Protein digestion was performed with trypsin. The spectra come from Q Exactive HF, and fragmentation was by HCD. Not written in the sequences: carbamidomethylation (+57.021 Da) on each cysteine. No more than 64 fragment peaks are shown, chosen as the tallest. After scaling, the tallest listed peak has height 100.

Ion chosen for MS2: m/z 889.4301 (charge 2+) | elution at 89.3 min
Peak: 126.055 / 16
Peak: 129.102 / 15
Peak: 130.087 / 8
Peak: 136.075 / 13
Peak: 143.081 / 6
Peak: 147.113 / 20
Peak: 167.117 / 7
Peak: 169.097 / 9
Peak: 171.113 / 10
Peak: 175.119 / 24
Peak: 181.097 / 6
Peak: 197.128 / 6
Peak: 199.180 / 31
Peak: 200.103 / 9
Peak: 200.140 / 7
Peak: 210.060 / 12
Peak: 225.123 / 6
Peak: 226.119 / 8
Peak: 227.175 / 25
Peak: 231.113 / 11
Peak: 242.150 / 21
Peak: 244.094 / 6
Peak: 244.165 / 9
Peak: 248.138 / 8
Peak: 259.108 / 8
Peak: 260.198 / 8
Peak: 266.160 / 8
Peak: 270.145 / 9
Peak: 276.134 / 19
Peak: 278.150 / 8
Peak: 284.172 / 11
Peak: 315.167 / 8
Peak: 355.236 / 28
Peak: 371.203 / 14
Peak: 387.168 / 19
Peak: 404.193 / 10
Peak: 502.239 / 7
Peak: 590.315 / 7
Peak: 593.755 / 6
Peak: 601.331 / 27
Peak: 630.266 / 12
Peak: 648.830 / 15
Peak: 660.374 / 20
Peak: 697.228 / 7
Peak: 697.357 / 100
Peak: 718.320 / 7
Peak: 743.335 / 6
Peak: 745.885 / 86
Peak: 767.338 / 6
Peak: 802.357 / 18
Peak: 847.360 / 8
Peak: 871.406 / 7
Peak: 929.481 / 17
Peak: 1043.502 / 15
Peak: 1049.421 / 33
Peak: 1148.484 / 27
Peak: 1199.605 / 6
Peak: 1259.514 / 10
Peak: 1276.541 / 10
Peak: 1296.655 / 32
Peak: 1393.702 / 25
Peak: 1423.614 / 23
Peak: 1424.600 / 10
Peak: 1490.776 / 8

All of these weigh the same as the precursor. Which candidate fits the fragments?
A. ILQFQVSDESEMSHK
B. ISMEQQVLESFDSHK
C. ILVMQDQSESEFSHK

A: ILQFQVSDESEMSHK. For the b and y ions, the match counts are 12 for A, 4 for B and 4 for C.

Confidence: very high
Annotated peaks:
m/z 147.11: y1
m/z 284.17: y2
m/z 371.20: y3
m/z 502.24: y4
m/z 718.32: y6
m/z 847.36: y7
m/z 1049.42: y9
m/z 1148.48: y10
m/z 1276.54: y11
m/z 1423.61: y12
m/z 227.18: b2
m/z 355.24: b3
m/z 129.10: y1-H2O
m/z 130.09: y1-NH3
m/z 266.16: y2-H2O
m/z 1259.51: y11-NH3
m/z 630.27: y11-NH3++
m/z 767.34: y13-H2O++
m/z 1043.50: b9-NH3
m/z 199.18: a2
m/z 315.17: internal-QVS
m/z 404.19: internal-QFQ